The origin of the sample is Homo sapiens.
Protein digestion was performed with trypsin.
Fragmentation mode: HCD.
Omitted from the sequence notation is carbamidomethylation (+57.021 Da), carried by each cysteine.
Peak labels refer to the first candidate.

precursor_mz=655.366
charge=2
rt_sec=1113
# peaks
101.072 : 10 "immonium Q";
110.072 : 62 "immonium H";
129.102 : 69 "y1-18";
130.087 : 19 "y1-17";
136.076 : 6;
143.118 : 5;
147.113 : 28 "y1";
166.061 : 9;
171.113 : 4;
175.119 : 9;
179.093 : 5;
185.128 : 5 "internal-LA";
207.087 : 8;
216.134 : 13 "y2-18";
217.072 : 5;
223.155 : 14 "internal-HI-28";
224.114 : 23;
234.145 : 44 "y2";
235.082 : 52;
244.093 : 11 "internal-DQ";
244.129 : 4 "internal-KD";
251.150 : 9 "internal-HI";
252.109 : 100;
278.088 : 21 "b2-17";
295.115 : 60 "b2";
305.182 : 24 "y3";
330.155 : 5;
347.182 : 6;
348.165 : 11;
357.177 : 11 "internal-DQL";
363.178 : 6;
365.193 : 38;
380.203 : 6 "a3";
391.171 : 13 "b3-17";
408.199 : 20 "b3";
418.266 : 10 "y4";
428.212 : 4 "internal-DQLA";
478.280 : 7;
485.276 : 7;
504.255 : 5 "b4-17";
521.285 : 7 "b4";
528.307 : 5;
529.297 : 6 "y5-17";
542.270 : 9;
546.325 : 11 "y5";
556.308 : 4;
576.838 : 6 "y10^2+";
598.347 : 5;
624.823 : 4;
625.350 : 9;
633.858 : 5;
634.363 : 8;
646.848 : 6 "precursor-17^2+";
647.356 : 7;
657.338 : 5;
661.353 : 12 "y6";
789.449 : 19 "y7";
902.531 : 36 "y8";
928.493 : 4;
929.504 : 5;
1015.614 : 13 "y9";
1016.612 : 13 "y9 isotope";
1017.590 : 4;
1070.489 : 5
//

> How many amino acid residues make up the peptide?
It has 11 residues.

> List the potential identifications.
[+43.0058]-NHIIKDQLASK (confidence 99%)

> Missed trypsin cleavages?
1; cleavage was missed after K5.

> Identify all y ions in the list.
y1, y2, y3, y4, y5, y6, y7, y8, y9 and y10.

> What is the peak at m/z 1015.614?
m/z 1015.614 represents y9, namely the last 9 residues (IIKDQLASK), charge 1+.